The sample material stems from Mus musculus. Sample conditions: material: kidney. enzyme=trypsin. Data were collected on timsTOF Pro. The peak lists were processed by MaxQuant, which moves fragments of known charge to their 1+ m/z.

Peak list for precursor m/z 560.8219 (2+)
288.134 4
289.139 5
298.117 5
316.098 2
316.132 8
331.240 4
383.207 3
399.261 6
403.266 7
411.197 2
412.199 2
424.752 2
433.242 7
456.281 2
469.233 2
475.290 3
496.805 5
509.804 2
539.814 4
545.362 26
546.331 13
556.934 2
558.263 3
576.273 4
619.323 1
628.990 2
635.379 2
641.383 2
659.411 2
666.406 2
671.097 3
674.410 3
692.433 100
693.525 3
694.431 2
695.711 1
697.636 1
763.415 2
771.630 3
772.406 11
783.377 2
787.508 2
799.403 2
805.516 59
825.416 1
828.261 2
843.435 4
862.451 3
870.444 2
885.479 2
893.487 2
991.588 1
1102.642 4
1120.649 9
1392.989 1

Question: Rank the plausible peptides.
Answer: EWIFK(hib)AIK (prob. 0.90)

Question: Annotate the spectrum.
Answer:
a2	288.134
b2-H2O	298.117
b2	316.132
y3	331.240
internal K(hib)AI	399.261
y6(2+)	403.266
b3-H2O	411.197
internal FK(hib)A	433.242
internal IFK(hib)	475.290
y4	545.362
internal IFK(hib)A	546.331
b4-H2O	558.263
b4	576.273
y5	692.433
b5-H2O	772.406
y6	805.516
b6-H2O	843.435
y7	991.588

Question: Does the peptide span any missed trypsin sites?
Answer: No.